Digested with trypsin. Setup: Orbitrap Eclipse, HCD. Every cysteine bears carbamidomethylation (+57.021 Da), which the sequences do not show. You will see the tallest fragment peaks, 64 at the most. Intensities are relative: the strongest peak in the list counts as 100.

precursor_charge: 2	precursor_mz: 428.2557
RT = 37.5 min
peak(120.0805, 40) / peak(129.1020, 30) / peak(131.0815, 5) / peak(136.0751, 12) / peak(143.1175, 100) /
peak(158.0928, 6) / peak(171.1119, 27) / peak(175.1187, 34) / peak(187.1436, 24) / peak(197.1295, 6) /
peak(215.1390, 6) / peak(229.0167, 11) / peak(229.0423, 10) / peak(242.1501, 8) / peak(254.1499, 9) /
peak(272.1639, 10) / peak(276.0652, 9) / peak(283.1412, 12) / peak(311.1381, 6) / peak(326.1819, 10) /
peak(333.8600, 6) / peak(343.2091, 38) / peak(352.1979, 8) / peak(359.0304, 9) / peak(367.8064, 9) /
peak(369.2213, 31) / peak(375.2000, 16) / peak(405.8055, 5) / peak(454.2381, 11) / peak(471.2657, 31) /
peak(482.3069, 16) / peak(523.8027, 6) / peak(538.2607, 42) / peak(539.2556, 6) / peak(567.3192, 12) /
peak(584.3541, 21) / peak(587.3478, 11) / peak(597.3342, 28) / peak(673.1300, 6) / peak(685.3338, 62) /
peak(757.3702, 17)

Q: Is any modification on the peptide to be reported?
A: No.

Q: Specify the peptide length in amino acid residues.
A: The peptide has 8 residues.

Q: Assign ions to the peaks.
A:
143.1175	a2
158.0928	y1-NH3
171.1119	b2
175.1187	y1
187.1436	internal IT-CO
197.1295	internal IT-H2O
215.1390	internal IT
242.1501	internal LQ
254.1499	b3-H2O
272.1639	b3
326.1819	y3-NH3
343.2091	y3
454.2381	y4-NH3
471.2657	y4
567.3192	y5-NH3
584.3541	y5

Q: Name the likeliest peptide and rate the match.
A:
1. GITLQPAR (confidence 99%)

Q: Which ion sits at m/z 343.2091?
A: m/z 343.2091 is assigned as y3, that is, the last 3 residues (PAR), charge 1+.

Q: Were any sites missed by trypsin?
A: It has none.

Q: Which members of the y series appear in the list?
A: y1, y3, y4 and y5.